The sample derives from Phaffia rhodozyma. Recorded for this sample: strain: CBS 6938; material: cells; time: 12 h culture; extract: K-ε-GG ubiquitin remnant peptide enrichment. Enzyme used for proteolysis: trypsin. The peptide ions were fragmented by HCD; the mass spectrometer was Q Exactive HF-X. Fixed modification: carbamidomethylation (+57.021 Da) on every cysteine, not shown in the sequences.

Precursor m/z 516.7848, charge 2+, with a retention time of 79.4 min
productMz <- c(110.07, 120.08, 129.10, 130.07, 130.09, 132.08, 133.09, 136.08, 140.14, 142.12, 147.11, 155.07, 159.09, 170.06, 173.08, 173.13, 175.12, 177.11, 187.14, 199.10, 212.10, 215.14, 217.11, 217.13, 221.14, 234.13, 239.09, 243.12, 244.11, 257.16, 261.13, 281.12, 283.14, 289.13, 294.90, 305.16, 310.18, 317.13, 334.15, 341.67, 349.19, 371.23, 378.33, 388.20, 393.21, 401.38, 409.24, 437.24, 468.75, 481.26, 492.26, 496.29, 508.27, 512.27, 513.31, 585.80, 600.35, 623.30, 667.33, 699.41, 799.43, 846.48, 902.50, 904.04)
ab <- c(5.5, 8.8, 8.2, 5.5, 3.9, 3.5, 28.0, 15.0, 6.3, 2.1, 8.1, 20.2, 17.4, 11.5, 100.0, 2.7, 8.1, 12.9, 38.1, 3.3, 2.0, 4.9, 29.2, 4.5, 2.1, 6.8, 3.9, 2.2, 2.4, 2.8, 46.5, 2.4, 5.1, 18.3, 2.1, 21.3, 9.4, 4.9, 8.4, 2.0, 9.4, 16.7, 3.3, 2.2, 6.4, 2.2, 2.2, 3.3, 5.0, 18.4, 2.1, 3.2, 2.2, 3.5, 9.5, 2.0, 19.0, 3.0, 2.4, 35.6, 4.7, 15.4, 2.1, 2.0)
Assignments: 175.12 [y1] | 513.31 [y4] | 257.16 [y4^2+] | 600.35 [y5] | 699.41 [y6] | 846.48 [y7] | 334.15 [b2] | 496.29 [y4-17] | 508.27 [p-17^2+] | 120.08 [imm. F] | 159.09 [imm. W]
Proposed sequence: WFVSPLQR, almost certain, 99%
PTMs: none; Theoretical neutral mass: 1031.5553 Da; Precursor mass error: -0.2 ppm; Share of listed intensity explained: 20%; Bonds covered: 5 of 7; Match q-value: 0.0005; Protein: Predicted phosphoglycerate mutase (A0A0F7SMA4); Position in protein: 136-143; Species: Phaffia rhodozyma; Measured neutral mass: 1031.555 Da; Stretches of unproven order: P5-Q7